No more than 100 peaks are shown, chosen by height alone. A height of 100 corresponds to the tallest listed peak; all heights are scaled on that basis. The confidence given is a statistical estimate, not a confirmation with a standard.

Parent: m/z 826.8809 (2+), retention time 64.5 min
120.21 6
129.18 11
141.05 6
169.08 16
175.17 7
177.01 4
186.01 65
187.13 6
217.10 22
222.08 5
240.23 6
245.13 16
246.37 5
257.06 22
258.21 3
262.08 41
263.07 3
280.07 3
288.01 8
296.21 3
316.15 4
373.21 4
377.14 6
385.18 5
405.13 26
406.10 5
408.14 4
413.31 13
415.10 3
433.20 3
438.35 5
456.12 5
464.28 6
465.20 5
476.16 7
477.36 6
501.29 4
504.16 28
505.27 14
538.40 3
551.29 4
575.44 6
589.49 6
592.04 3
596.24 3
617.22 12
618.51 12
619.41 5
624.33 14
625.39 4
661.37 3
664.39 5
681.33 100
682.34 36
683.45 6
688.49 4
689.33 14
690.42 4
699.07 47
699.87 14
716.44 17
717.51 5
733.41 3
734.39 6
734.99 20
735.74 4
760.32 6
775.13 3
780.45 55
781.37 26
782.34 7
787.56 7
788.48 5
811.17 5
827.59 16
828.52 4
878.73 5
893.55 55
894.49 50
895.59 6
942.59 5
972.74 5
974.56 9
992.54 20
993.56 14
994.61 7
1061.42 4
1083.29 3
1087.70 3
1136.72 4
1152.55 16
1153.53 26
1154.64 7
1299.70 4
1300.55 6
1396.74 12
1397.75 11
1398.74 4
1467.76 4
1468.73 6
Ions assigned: 175.17 y1 | 262.08 y2 | 377.14 y3 | 464.28 y4 | 624.33 y5 | 681.33 y6 | 780.45 y7 | 893.55 y8 | 992.54 y9 | 1152.55 y10 | 1299.70 y11 | 1396.74 y12 | 699.07 y12++ | 1467.76 y13 | 186.01 b2 | 257.06 b3 | 501.29 b5 | 661.37 b6 | 760.32 b7 | 972.74 b9 | 245.13 y2-NH3 | 974.56 y9-H2O | 169.08 b2-NH3 | 240.23 b3-NH3 | 120.21 immonium F | 625.39 y5 13C | 682.34 y6 13C | 781.37 y7 13C | 993.56 y9 13C | 1397.75 y12 13C
Candidate sequences:
1. GQAPFC(+57.02)VLVGC(+57.02)SDSR | 99%
Formula: C68H109N21O23S2
Calculated monoisotopic mass: 1651.7447 Da
Precursor error: +1.6 ppm
Backbone bonds with an ion: 13 of 14

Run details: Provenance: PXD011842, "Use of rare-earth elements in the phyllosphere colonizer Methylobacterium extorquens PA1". Sample origin: Methylorubrum extorquens PA1. Experimental condition: strain: PA1; material: bacterial cells. Digested with trypsin. Tandem mass spectra were obtained on Orbitrap Fusion by means of HCD fragmentation. Expect fragment mass errors of up to 0.5 m/z.